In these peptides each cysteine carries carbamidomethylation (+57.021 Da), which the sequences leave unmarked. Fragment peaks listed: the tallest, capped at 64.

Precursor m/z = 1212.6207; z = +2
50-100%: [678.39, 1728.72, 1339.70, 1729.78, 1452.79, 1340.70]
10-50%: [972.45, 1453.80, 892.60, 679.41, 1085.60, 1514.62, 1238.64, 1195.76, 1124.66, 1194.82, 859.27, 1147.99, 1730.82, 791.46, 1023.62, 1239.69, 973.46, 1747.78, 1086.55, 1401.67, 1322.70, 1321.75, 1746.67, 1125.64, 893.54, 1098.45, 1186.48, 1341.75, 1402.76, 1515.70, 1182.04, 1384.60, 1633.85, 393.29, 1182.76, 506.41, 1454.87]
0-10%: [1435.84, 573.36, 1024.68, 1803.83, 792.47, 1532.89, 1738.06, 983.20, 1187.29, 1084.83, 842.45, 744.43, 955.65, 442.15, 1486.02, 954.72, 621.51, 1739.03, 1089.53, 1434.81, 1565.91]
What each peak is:
| m/z | ion |
|---|---|
| 678.39 | y6 |
| 1339.70 | y12 |
| 1452.79 | y13 |
| 1340.70 | y12 iso1 |
| 972.45 | b9 |
| 1453.80 | y13 iso1 |
| 892.60 | y8 |
| 679.41 | y6 iso1 |
| 1085.60 | b10 |
| 1514.62 | b14-18 |
| 1238.64 | y11 |
| 1124.66 | y10 |
| 859.27 | b8 |
| 791.46 | y7 |
| 1023.62 | y9 |
| 1239.69 | y11 iso1 |
| 973.46 | b9 iso1 |
| 1086.55 | b10 iso1 |
| 1401.67 | b13 |
| 1322.70 | y12-17 |
| 1321.75 | y12-18 |
| 1125.64 | y10 iso1 |
| 893.54 | y8 iso1 |
| 1186.48 | b11 |
| 1402.76 | b13 iso1 |
| 1384.60 | b13-17 |
| 1633.85 | b15 |
| 393.29 | y3 |
| 506.41 | y4 |
| 1435.84 | y13-17 |
| 573.36 | b5 |
| 1024.68 | y9 iso1 |
| 1803.83 | b17 |
| 792.47 | y7 iso1 |
| 1738.06 | y16 |
| 983.20 | y18^2 |
| 1187.29 | b11 iso1 |
| 842.45 | b8-17 |
| 744.43 | b7 |
| 442.15 | b4-18 |
| 621.51 | y5 |
| 1739.03 | y16 iso1 |
| 1434.81 | y13-18 |
| 1565.91 | y14 |
Best hit: (+43.01)-SVTELNGDIITNTMTLGDIVFK
Confidence: 85%
Other possibilities: another sequence or form, 15%
Modified residues: carbamylation on the N-terminus
Formula: C105H174N26O37S
Mass error: +0.6 ppm
Share of listed intensity explained: 71%
Cleavages seen: 16 of 21
Order not shown by the fragments: S1-E4, V20-K22

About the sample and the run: The study covers Homo sapiens and Mus musculus. Experimental condition: method: CID, ion trap MS/MS peak list (MaxQuant). Proteins were cut into peptides with trypsin. Low-resolution MS/MS; allow 0.5 m/z on fragment masses.